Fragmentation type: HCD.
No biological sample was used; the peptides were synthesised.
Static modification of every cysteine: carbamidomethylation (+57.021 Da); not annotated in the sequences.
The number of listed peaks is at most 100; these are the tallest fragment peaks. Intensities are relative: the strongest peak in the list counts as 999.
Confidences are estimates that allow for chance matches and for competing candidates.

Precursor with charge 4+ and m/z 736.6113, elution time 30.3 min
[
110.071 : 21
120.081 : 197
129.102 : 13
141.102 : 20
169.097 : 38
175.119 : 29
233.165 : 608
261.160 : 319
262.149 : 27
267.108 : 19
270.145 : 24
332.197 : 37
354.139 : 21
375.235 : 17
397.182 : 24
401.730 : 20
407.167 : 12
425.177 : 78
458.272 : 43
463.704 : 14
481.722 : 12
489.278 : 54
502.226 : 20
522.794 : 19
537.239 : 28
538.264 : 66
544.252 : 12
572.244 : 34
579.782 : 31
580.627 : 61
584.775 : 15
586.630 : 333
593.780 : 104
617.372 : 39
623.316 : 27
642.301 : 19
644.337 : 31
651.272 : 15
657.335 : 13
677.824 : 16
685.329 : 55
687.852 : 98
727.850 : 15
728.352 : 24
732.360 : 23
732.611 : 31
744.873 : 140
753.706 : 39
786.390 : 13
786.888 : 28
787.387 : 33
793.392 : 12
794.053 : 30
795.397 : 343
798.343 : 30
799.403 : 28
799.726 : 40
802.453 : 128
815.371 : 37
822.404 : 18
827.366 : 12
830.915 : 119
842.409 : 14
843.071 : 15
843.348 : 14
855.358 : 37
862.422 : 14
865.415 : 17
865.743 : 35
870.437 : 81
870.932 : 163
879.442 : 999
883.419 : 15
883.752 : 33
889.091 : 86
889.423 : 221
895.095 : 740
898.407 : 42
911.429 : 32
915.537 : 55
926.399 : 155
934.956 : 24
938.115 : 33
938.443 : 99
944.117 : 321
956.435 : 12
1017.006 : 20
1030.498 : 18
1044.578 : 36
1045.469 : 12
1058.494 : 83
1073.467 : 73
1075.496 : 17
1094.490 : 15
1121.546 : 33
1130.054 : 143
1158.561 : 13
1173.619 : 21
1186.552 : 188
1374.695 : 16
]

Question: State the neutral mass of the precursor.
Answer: Taking the proton mass 1.00728 off the m/z and then multiplying by 4 gives 2942.416 Da.

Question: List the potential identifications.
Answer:
1. IFASEHPEFQPATNSNEEIGQKNISR - 0.99

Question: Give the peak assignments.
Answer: 110.07 -> imm H, 120.08 -> imm F, 141.10 -> internal-PA-CO, 169.10 -> internal-PA, 175.12 -> y1, 233.17 -> a2, 261.16 -> b2, 262.15 -> y2, 267.11 -> internal-EH, 270.15 -> internal-PAT, 332.20 -> b3, 354.14 -> internal-SEH, 375.24 -> y3, 401.73 -> y7²⁺, 425.18 -> internal-ASEH, 458.27 -> y8²⁺, 489.28 -> y4, 502.23 -> internal-PEFQ, 522.79 -> y9²⁺, 584.78 -> b10-H2O²⁺, 586.63 -> y16³⁺, 593.78 -> b10²⁺, 617.37 -> y5, 642.30 -> b11²⁺, 644.34 -> y11²⁺, 657.34 -> a6, 677.82 -> b12²⁺, 685.33 -> b6, 687.85 -> y12²⁺, 728.35 -> b13²⁺, 732.36 -> parent-NH3⁴⁺, 732.61 -> parent-NH3⁴⁺ M+1, 744.87 -> y13²⁺, 753.71 -> y20³⁺, 786.39 -> y14-H2O²⁺, 786.89 -> y14-NH3²⁺, 787.39 -> y14-NH3²⁺ M+1, 795.40 -> y14²⁺, 802.45 -> y7, 822.40 -> y15-NH3²⁺, 830.92 -> y15²⁺, 842.41 -> y22³⁺, 870.44 -> y16-H2O²⁺, 870.93 -> y16-NH3²⁺, 879.44 -> y16²⁺, 895.10 -> y24³⁺, 911.43 -> b8, 915.54 -> y8, 934.96 -> y17-NH3²⁺, 944.12 -> y25³⁺, 1017.01 -> y18²⁺, 1030.50 -> a9, 1044.58 -> y9, 1058.49 -> b9, 1121.55 -> y20-NH3²⁺, 1130.05 -> y20²⁺, 1158.56 -> a10, 1173.62 -> y10, 1186.55 -> b10, 1374.70 -> y12

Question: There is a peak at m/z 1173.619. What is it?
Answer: m/z 1173.619 represents y10, namely the last 10 residues (EEIGQKNISR), charge 1+.

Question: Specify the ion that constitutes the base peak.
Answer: Ion: y16²⁺. m/z: 879.442. Corresponds to the last 16 residues (PATNSNEEIGQKNISR), charge 2+.

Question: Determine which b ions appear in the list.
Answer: b2, b3, b6, b8, b9, b10, b11, b12 and b13.